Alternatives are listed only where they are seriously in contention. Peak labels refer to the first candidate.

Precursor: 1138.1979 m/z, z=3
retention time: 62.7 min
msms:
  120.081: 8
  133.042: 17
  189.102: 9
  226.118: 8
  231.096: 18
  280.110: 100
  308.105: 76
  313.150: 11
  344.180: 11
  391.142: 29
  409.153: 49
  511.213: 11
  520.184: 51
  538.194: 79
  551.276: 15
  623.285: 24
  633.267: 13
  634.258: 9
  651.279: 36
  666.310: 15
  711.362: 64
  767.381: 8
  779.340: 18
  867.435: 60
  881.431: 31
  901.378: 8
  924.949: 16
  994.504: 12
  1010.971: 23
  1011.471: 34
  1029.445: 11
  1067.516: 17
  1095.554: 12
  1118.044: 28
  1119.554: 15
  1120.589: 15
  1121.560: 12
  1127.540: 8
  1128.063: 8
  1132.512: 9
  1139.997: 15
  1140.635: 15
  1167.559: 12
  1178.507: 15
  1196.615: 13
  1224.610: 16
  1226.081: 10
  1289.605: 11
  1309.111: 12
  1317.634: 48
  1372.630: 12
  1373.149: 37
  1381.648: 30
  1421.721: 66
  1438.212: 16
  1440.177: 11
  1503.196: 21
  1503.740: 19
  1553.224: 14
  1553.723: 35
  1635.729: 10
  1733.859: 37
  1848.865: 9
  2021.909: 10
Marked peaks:
120.081,F immonium
133.042,a1
226.118,internal QP
231.096,internal TE
280.110,a2
308.105,b2
313.150,internal PSQ
344.180,internal TEI
391.142,b3-H2O
409.153,b3
520.184,b4-H2O
538.194,b4
551.276,y4
623.285,a5
633.267,b5-H2O
651.279,b5
666.310,y5
711.362,y12++
779.340,b6
867.435,y15++
881.431,y7
924.949,y16++
994.504,y8
1010.971,y18++
1011.471,y18++ 13C
1067.516,y19++
1095.554,y9
1118.044,y20++
1132.512,precursor-NH3+++
1167.559,y21++
1178.507,b10
1196.615,y10
1224.610,y22++
1309.111,y24-NH3++
1317.634,y24++
1372.630,y25-H2O++
1373.149,y25-NH3++
1381.648,y25++
1421.721,y12
1438.212,y26++
1553.224,y28++
1553.723,y28++ 13C
1733.859,y15
1848.865,y16
Likeliest peptide: C(cam)FTEIQGENVTLGDDPSQPQTTISKDQFEK, 99%
Modifications: carbamidomethylation on C1
Molecular formula: C145H226N38O55S
Monoisotopic mass: 3411.5776 Da
Error: -1.7 ppm
Bonds covered: 19 of 29
Organism: Homo sapiens
Neutral mass: 3411.572 Da
Order not fixed by the main ion series: C1-F2, G7-E8, G13-D14, P16-Q18, P19-Q20, S24-K25, Q27-K30

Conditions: The specimen is from Homo sapiens. Sample details: extract: whole proteome; method: triplex SILAC (light/medium/heavy), basic reversed-phase fractionation, Q Exactive; silac mix: light lenalidomide 1 uM, medium lenalidomide 10 uM, heavy DMSO; fraction: 21. Enzymatic digestion was performed using trypsin. Peptides were fragmented with HCD.